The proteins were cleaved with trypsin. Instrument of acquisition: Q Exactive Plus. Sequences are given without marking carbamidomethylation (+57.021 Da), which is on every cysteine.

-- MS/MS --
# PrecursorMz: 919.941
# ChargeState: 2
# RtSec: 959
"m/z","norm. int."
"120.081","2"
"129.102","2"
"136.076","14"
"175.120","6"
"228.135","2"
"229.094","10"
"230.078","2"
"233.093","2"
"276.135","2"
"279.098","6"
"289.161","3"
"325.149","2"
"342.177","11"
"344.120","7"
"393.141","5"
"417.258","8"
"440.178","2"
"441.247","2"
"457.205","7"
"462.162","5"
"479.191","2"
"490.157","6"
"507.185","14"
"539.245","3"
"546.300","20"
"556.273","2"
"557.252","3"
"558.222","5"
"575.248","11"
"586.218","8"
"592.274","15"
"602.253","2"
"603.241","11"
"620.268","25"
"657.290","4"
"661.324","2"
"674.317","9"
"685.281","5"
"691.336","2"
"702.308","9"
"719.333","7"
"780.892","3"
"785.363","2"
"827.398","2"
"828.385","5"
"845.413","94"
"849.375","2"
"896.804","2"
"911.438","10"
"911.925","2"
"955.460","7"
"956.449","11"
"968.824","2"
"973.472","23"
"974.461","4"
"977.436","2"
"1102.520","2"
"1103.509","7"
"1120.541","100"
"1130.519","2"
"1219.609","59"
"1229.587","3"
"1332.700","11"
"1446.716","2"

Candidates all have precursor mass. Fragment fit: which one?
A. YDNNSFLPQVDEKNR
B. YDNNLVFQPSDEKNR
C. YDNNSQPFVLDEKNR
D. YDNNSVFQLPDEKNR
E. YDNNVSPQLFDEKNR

B
Per candidate, the matched b and y ions number 11 for A, 16 for B, 11 for C, 11 for D and 11 for E.

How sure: 99%
Peaks accounted for: 175.120 [y1] | 289.161 [y2] | 417.258 [y3] | 546.300 [y4] | 661.324 [y5] | 845.413 [y7] | 973.472 [y8] | 1120.541 [y9] | 1219.609 [y10] | 1332.700 [y11] | 780.892 [y13²⁺] | 279.098 [b2] | 393.141 [b3] | 507.185 [b4] | 620.268 [b5] | 719.333 [b6] | 827.398 [y7-H2O] | 828.385 [y7-NH3] | 955.460 [y8-H2O] | 956.449 [y8-NH3] | 1103.509 [y9-NH3] | 490.157 [b4-NH3] | 602.253 [b5-H2O] | 603.241 [b5-NH3] | 702.308 [b6-NH3] | 849.375 [b7-NH3] | 977.436 [b8-NH3] | 479.191 [a4] | 592.274 [a5] | 228.135 [int NL] | 229.094 [int NN] | 230.078 [int DN] | 276.135 [int FQ] | 342.177 [int NNL] | 344.120 [int DNN] | 441.247 [int NNLV] | 457.205 [int DNNL] | 120.081 [imm. F] | 136.076 [imm. Y]